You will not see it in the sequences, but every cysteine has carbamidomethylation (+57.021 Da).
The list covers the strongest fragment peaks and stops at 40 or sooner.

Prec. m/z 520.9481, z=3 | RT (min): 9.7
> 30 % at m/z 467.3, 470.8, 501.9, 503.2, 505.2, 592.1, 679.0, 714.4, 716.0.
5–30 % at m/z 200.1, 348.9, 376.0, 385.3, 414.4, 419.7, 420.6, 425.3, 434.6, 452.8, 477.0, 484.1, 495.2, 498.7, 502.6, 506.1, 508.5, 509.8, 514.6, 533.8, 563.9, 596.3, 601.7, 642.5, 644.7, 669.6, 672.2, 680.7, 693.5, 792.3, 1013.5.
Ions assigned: none made
Sequence: no reliable match
Measured neutral mass: 1559.822 Da

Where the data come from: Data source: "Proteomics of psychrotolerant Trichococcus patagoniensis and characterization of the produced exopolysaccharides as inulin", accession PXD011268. Sample source (organism): Trichococcus patagoniensis. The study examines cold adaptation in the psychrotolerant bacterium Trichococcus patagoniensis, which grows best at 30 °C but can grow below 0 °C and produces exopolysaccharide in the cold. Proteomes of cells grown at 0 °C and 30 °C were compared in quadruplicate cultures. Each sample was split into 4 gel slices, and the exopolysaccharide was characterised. Sample details: strain: DSM 18806T; material: cells; treatment: growth at 0 °C; extract: French press lysate, in-gel tryptic digest; fraction: gel slice b. Proteolysis was carried out with trypsin. Mass spectrometer LTQ Orbitrap, fragmentation CID. The fragment scans are low resolution (about ±0.5 m/z).